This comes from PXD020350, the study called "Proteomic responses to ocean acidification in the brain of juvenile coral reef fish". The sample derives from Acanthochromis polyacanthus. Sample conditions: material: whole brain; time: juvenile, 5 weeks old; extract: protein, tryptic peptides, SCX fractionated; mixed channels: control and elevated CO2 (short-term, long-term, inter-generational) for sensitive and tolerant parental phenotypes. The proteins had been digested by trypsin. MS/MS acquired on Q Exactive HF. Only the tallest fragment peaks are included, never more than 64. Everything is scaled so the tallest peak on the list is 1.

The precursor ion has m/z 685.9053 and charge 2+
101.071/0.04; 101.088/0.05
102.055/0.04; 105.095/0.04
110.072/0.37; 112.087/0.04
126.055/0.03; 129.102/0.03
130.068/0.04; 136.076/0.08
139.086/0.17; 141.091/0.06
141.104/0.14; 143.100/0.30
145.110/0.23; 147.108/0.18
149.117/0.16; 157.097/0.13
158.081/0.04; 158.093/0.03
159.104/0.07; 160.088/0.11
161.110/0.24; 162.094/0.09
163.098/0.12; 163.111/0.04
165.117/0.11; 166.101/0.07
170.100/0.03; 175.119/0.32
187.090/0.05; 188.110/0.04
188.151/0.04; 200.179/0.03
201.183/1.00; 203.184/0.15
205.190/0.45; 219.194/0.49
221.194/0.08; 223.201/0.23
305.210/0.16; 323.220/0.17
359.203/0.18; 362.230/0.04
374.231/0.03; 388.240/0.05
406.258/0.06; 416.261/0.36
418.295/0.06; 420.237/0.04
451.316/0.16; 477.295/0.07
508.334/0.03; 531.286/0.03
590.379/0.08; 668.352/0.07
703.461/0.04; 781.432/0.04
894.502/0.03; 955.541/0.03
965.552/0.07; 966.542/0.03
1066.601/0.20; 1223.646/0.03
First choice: [+304.2054]-TALIHDGLAR
Certainty: firm, 99%
Mods: an iTRAQ 8-plex tag on the N-terminus; Formula: C53[13C]7H103N18[15N]O17; Theoretical neutral mass: 1369.7985 Da; Precursor error: -1.8 ppm; Explained intensity: 23%; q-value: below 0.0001; Neutral mass: 1369.796 Da
Marked peaks:
mz,ion
175.119,y1
416.261,y4
531.286,y5
668.352,y6
781.432,y7
894.502,y8
965.552,y9
406.258,b1
477.295,b2
590.379,b3
703.461,b4
955.541,b6
158.093,y1-17
110.072,imm. H
112.087,imm. R-17
305.210,tag ion